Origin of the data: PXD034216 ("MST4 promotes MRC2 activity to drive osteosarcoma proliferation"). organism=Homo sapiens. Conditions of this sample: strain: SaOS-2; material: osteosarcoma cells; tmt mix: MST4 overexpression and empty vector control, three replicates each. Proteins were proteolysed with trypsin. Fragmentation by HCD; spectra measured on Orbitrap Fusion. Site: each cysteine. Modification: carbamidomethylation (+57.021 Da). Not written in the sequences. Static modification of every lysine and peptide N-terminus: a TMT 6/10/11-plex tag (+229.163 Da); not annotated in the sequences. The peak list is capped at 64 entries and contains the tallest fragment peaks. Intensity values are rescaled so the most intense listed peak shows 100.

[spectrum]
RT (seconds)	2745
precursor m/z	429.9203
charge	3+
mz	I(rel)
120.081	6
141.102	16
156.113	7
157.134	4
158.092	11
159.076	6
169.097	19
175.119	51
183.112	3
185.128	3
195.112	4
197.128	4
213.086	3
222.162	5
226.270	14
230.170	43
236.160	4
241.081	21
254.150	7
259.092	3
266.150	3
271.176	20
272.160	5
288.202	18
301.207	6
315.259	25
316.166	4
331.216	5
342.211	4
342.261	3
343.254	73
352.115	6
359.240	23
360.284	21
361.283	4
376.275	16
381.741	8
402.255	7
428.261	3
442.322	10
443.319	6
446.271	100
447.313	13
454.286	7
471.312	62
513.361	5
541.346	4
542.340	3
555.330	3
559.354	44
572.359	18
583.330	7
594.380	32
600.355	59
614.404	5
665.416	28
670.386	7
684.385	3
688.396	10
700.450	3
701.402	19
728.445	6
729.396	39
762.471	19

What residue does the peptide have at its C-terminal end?
Arginine, written R.

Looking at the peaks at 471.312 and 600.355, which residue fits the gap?
Measured gap 129.043 versus residue mass 129.043: a match to glutamate (E).

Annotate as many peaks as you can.
175.119 = y1 +R; 288.202 = y2 +L; 359.240 = y3 +A; 446.271 = y4 +S; 559.354 = y5 +L; 688.396 = y6 +E; 343.254 = b1 +I; 471.312 = b2 +Q; 600.355 = b3 +E; 729.396 = b4 +E; 158.092 = y1-NH3; 271.176 = y2-NH3; 342.211 = y3-NH3; 428.261 = y4-H2O; 541.346 = y5-H2O; 670.386 = y6-H2O; 454.286 = b2-NH3; 583.330 = b3-NH3; 315.259 = a1; 443.319 = a2; 572.359 = a3; 701.402 = a4; 157.134 = AL-CO internal; 159.076 = SA internal; 185.128 = AL internal; 241.081 = EE-H2O internal; 254.150 = LSA-H2O internal; 259.092 = EE internal; 272.160 = LSA internal; 230.170 = tag ion

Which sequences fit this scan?
IQEELSALR
Probability: 0.99

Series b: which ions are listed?
b1, b2, b3 and b4.

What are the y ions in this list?
y1, y2, y3, y4, y5 and y6.